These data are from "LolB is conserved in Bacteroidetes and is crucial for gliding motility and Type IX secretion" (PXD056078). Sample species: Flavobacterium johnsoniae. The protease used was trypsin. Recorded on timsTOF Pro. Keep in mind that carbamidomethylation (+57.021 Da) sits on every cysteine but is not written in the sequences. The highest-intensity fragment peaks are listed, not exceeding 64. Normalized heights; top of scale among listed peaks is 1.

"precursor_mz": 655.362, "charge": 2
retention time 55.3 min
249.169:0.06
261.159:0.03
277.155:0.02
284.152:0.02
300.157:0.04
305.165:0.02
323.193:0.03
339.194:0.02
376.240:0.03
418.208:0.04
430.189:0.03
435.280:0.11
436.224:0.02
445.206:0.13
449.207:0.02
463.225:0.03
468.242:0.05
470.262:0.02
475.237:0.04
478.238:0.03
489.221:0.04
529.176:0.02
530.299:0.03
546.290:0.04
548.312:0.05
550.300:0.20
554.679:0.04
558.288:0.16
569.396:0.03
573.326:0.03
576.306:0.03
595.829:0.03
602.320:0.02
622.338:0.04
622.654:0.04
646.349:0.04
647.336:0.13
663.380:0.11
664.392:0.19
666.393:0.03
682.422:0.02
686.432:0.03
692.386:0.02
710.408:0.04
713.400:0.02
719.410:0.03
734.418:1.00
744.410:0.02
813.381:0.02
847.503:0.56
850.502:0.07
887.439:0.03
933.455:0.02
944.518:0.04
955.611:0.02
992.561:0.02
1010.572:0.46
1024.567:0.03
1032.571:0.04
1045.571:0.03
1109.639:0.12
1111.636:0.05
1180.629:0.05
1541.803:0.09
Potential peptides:
* EAVYLALDIFR 0.99
Mods: none | Calculated monoisotopic mass: 1308.7078 Da | Intensity explained: 67% | Cleavages seen: 7 of 10 | Taxon: Flavobacterium johnsoniae | Measured neutral mass: 1308.709 Da
Annotated peaks:
ion	m/z
internal IF	261.159
internal YL	277.155
b3	300.157
y2-NH3	305.165
y5-H2O++	323.193
y3	435.280
b4-H2O	445.206
b4	463.225
a5	548.312
y4	550.300
b5-H2O	558.288
b5	576.306
precursor-H2O++	646.349
b6	647.336
y5	663.380
y6	734.418
y7	847.503
y8-H2O	992.561
y8	1010.572
y9	1109.639